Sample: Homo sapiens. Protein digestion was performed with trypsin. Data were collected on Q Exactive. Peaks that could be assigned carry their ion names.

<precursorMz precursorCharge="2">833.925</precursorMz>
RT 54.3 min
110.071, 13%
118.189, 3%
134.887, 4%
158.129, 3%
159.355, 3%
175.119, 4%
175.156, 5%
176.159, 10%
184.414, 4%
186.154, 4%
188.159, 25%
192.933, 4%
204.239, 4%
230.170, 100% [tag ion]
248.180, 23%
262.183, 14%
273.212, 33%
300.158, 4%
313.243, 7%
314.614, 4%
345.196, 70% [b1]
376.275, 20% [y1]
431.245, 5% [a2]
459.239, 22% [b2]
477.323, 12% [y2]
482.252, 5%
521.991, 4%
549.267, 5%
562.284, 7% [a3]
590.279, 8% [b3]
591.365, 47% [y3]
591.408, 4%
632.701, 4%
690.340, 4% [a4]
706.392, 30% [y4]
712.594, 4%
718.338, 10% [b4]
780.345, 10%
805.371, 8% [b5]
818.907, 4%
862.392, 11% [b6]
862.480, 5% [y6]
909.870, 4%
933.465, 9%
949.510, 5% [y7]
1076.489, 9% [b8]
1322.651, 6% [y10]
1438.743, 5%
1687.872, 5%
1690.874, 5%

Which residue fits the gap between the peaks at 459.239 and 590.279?
Here the gap is 131.040, a match for methionine (M) with its residue mass of 131.040.

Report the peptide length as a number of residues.
11 residues in total.

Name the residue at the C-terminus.
That is lysine (K).

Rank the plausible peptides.
[TMT6plex]-N[Deamidated]NMQSGVN[Deamidated]NTK[TMT6plex]
Confidence: 99%
Not ruled out: none close

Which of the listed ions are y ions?
y1, y2, y3, y4, y6, y7 and y10.

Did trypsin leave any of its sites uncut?
Missed cleavages: none.

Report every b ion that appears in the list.
b1, b2, b3, b4, b5, b6 and b8.

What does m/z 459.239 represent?
The peak at m/z 459.239 is the ion b2, which here means the first 2 residues (NN), charge 1+.